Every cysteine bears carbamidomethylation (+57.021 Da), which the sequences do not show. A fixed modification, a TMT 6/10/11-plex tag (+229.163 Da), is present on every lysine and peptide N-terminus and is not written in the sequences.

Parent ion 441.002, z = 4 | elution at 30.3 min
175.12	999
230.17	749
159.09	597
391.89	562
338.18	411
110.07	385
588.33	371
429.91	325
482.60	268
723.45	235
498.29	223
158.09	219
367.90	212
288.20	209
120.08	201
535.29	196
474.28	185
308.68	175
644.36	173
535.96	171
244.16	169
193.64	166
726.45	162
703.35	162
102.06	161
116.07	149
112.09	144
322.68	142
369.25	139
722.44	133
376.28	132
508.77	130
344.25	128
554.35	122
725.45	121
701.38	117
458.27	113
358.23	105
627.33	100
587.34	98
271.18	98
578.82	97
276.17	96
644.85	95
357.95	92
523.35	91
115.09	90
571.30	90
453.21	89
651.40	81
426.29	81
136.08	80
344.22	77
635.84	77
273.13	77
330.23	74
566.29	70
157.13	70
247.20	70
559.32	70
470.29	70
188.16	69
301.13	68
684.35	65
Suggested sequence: REEGKDNWIR, 0.99
Modifications: only the fixed ones
Elemental formula: C71[13C]8H127N21[15N]2O22
Share of listed intensity explained: 55%
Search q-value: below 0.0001
Residues whose order the peaks leave open: none
Identified fragments:
175.12: y1
230.17: cleaved tag
159.09: immonium W
391.89: b6+++
588.33: y4
429.91: b7+++
498.29: b2-NH3
158.09: y1-NH3
288.20: y2
474.28: y3
644.36: b3
193.64: b1++
703.35: y5
102.06: immonium E
112.09: immonium R-NH3
322.68: b3++
701.38: b4
627.33: b3-NH3
587.34: b6++
271.18: y2-NH3
578.82: b6-NH3++
571.30: y4-NH3
635.84: b7-NH3++
273.13: int(NW-CO)
559.32: y7++
301.13: int(NW)
684.35: b4-NH3

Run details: Sampled organism(s): Mus musculus. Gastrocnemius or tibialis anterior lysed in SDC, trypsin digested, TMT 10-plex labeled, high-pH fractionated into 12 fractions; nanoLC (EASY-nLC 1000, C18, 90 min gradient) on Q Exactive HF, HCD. Experimental condition: material: skeletal muscle. The proteins had been digested by trypsin. MS/MS acquired on Q Exactive HF.